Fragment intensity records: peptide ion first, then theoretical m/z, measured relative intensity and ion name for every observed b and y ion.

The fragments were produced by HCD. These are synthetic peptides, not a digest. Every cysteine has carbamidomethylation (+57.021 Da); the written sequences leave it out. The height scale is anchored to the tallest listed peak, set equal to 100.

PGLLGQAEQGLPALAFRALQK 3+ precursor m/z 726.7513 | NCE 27
    (147.113) 21 y(1)
    (155.081) 33 b(2)
    (268.166) 80 b(3)
    (275.171) 10 y(2)
    (381.250) 41 b(4)
    (381.735) 2 y(6)²⁺
    (417.253) 4 y(7)²⁺
    (438.271) 11 b(5)
    (473.795) 5 y(8)²⁺
    (509.314) 3 y(9)²⁺
    (557.840) 100 y(10)²⁺
    (566.330) 17 b(6)
    (614.382) 5 y(11)²⁺
    (615.394) 3 y(5)
    (637.367) 13 b(7)
    (642.893) 9 y(12)²⁺
    (706.922) 8 y(13)²⁺
    (762.462) 11 y(6)
    (766.409) 11 b(8)
    (771.444) 23 y(14)²⁺
    (806.962) 34 y(15)²⁺
    (833.499) 18 y(7)
    (870.991) 14 y(16)²⁺
    (894.468) 6 b(9)
    (895.999) 4 b(18)²⁺
    (899.502) 80 y(17)²⁺
    (946.583) 5 y(8)
    (951.489) 26 b(10)
    (956.044) 34 y(18)²⁺
    (1012.586) 5 y(19)²⁺
    (1016.571) 9 b(20)²⁺
    (1041.097) 9 y(20)²⁺
    (1064.573) 28 b(11)
    (1114.673) 43 y(10)
    (1232.663) 4 b(13)

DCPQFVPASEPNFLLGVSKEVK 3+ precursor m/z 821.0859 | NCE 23
    (147.113) 1 y(1)
    (246.181) 1 y(2)
    (276.065) 15 b(2)
    (430.266) 1 y(8)²⁺
    (501.176) 5 b(4)
    (560.342) 1 y(10)²⁺
    (590.351) 1 y(5)
    (648.245) 10 b(5)
    (665.890) 3 y(12)²⁺
    (746.441) 3 y(7)
    (747.313) 16 b(6)
    (773.927) 2 y(14)²⁺
    (809.446) 2 y(15)²⁺
    (857.972) 100 y(16)²⁺
    (859.525) 2 y(8)
    (907.507) 25 y(17)²⁺
    (972.609) 1 y(9)
    (981.041) 20 y(18)²⁺
    (1045.070) 4 y(19)²⁺
    (1093.596) 33 y(20)²⁺
    (1330.773) 3 y(12)
    (1714.937) 2 y(16)

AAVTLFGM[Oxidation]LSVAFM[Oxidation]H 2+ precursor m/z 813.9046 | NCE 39
    (143.081) 33 b(2)
    (156.077) 100 y(1)
    (242.150) 36 b(3)
    (303.112) 36 y(2)
    (343.198) 28 b(4)
    (450.181) 26 y(3)
    (456.282) 4 b(5)
    (521.218) 34 y(4)
    (620.286) 6 y(5)
    (707.318) 15 y(6)
    (820.402) 5 y(7)
    (1024.459) 5 y(9)
    (1171.527) 4 y(10)

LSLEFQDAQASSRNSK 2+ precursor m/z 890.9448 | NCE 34
    (147.113) 7 y(1)
    (201.123) 45 b(2)
    (234.145) 7 y(2)
    (314.207) 9 b(3)
    (348.188) 8 y(3)
    (439.228) 2 y(8)²⁺
    (443.250) 23 b(4)
    (474.746) 5 y(9)²⁺
    (504.289) 7 y(4)
    (532.260) 2 y(10)²⁺
    (590.318) 4 b(5)
    (591.321) 15 y(5)
    (596.289) 6 y(11)²⁺
    (669.823) 34 y(12)²⁺
    (678.353) 43 y(6)
    (718.377) 3 b(6)
    (734.345) 16 y(13)²⁺
    (749.390) 61 y(7)
    (790.887) 22 y(14)²⁺
    (833.404) 6 b(7)
    (834.403) 15 y(15)²⁺
    (877.449) 44 y(8)
    (904.441) 2 b(8)
    (948.486) 99 y(9)
    (1063.513) 100 y(10)
    (1191.571) 75 y(11)
    (1338.640) 85 y(12)
    (1433.702) 3 b(13)
    (1467.682) 31 y(13)
    (1547.745) 2 b(14)
    (1580.766) 7 y(14)
    (1667.798) 3 y(15)

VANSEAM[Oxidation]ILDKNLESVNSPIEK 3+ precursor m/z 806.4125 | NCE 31
    (147.113) 63 y(1)
    (171.113) 84 b(2)
    (276.155) 29 y(2)
    (285.156) 29 b(3)
    (372.188) 11 b(4)
    (486.292) 92 y(4)
    (573.324) 38 y(5)
    (679.370) 10 y(12)²⁺
    (687.367) 61 y(6)
    (708.364) 8 b(13)²⁺
    (736.883) 17 y(13)²⁺
    (786.436) 21 y(7)
    (793.425) 21 y(14)²⁺
    (849.967) 16 y(15)²⁺
    (873.468) 100 y(8)
    (923.485) 14 y(16)²⁺
    (959.004) 21 y(17)²⁺
    (1002.510) 69 y(9)
    (1014.999) 10 b(19)²⁺
    (1023.525) 16 y(18)²⁺
    (1067.041) 24 y(19)²⁺
    (1124.062) 29 y(20)²⁺
    (1159.581) 23 y(21)²⁺
    (1229.637) 26 y(11)
    (1357.732) 14 y(12)
    (1472.759) 15 y(13)

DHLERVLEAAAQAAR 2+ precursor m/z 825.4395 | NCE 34
    (175.119) 15 y(1)
    (246.156) 1 y(2)
    (253.093) 12 b(2)
    (317.193) 1 y(3)
    (366.177) 5 b(3)
    (445.252) 1 y(4)
    (495.220) 2 b(4)
    (496.762) 1 b(8)²⁺
    (516.289) 1 y(5)
    (532.280) 4 b(9)²⁺
    (567.799) 5 b(10)²⁺
    (578.333) 8 y(11)²⁺
    (587.326) 2 y(6)
    (603.317) 3 b(11)²⁺
    (642.855) 2 y(12)²⁺
    (651.321) 1 b(5)
    (658.363) 7 y(7)
    (667.347) 2 b(12)²⁺
    (699.397) 2 y(13)²⁺
    (702.865) 1 b(13)²⁺
    (738.384) 1 b(14)²⁺
    (750.389) 2 b(6)
    (767.926) 100 y(14)²⁺
    (787.406) 4 y(8)
    (863.473) 1 b(7)
    (900.490) 5 y(9)
    (992.516) 3 b(8)
    (999.558) 4 y(10)
    (1063.553) 1 b(9)
    (1134.590) 2 b(10)
    (1205.627) 2 b(11)
    (1404.723) 1 b(13)
    (1475.760) 1 b(14)

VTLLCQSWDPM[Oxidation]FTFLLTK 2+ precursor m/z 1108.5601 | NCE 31
    (147.113) 9 y(1)
    (201.123) 18 b(2)
    (248.160) 30 y(2)
    (314.207) 42 b(3)
    (361.245) 34 y(3)
    (427.292) 26 b(4)
    (474.329) 27 y(4)
    (557.304) 6 y(9)²⁺
    (587.322) 8 b(5)
    (621.397) 24 y(5)
    (715.381) 8 b(6)
    (722.445) 23 y(6)
    (802.413) 13 b(7)
    (869.513) 16 y(7)
    (1103.519) 9 b(9)
    (1113.601) 100 y(9)
    (1228.628) 33 y(10)
    (1414.708) 17 y(11)
    (1501.740) 21 y(12)
    (1629.798) 2 y(13)